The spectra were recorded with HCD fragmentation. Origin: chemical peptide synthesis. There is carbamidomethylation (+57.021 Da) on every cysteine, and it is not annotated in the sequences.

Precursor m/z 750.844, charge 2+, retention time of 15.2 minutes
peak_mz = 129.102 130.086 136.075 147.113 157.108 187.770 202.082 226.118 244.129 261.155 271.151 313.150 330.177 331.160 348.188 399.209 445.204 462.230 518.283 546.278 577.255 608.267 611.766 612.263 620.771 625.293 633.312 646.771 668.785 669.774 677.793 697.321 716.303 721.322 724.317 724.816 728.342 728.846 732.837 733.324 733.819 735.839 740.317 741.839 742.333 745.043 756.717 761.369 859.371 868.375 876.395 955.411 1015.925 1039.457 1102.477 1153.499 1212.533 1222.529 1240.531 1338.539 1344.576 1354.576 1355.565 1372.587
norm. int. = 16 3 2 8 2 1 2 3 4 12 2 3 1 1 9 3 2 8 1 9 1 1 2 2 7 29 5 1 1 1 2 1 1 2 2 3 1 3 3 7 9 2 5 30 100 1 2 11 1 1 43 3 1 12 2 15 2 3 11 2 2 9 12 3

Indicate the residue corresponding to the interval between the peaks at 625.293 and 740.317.
Measured gap 115.024 versus residue mass 115.027: a match to aspartate (D).

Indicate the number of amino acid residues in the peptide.
It contains 12 residues.

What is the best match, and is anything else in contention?
1. RNQFSQDYNSNK (secure)

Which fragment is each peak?
147.113 = y1 | 261.155 = y2 | 348.188 = y3 | 462.230 = y4 | 625.293 = y5 | 740.317 = y6 | 868.375 = y7 | 955.411 = y8 | 1102.477 = y9 | 1344.576 = y11 | 271.151 = b2 | 399.209 = b3 | 546.278 = b4 | 633.312 = b5 | 761.369 = b6 | 876.395 = b7 | 1039.457 = b8 | 1153.499 = b9 | 577.255 = b9++ | 1240.531 = b10 | 620.771 = b10++ | 1354.576 = b11 | 677.793 = b11++ | 129.102 = y1-H2O | 130.086 = y1-NH3 | 244.129 = y2-NH3 | 330.177 = y3-H2O | 331.160 = y3-NH3 | 445.204 = y4-NH3 | 608.267 = y5-NH3 | 1212.533 = y10-H2O | 859.371 = b7-NH3 | 1222.529 = b10-H2O | 611.766 = b10-H2O++ | 612.263 = b10-NH3++ | 668.785 = b11-H2O++ | 518.283 = a4 | 741.839 = prec-H2O++ | 742.333 = prec-NH3++ | 202.082 = int. NS | 136.075 = Y immonium

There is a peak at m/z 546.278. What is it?
Assignment for m/z 546.278: b4, i.e. the first 4 residues (RNQF), charge 1+.

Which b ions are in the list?
b2, b3, b4, b5, b6, b7, b8, b9, b10 and b11.